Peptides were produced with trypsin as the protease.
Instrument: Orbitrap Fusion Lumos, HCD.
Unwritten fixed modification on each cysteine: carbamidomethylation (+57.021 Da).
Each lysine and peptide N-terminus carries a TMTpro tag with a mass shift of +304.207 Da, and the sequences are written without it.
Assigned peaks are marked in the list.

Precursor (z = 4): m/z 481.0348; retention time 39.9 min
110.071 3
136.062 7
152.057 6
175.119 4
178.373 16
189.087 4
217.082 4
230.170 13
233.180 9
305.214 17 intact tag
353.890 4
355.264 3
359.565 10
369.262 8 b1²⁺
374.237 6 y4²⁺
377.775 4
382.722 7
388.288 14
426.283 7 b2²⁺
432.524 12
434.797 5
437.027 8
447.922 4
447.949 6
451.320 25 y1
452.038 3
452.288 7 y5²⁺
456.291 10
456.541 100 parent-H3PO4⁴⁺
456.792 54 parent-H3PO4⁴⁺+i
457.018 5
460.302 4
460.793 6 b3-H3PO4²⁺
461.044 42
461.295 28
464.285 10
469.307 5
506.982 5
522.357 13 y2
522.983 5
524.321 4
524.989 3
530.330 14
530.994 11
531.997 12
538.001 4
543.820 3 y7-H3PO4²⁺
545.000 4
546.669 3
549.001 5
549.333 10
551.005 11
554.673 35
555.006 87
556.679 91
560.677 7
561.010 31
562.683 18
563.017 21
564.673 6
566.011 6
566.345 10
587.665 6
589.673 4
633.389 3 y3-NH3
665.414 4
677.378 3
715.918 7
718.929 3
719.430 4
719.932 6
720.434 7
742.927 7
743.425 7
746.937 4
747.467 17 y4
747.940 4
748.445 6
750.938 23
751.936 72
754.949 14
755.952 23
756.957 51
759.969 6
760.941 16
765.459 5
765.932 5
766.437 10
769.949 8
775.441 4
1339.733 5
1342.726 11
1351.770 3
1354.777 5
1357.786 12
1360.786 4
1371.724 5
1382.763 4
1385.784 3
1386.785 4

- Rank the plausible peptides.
  KNS(ph)RPQAK - very high

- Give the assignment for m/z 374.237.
  The ion observed at m/z 374.237 is y4²⁺. It represents the last 4 residues (PQAK), charge 2+.